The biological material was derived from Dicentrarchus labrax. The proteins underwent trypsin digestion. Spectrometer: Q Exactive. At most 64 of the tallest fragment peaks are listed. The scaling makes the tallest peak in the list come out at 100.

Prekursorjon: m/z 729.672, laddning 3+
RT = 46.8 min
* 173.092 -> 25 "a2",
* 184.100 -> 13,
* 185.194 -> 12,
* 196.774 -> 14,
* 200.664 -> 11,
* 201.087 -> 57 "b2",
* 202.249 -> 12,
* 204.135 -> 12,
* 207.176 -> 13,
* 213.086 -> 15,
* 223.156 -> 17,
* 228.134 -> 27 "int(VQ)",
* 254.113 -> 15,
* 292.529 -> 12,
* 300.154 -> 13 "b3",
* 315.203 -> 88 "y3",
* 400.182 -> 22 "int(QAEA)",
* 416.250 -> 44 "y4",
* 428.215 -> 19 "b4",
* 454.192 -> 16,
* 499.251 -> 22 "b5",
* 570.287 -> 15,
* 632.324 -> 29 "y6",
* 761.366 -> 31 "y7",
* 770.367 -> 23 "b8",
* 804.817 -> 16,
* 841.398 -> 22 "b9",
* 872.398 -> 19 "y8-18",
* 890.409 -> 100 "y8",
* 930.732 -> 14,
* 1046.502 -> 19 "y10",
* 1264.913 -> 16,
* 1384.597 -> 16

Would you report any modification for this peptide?
Modifications to report: none.

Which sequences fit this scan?
AEVQAEAAAADNGVEETDTPAK
Confidence in the match: 0.99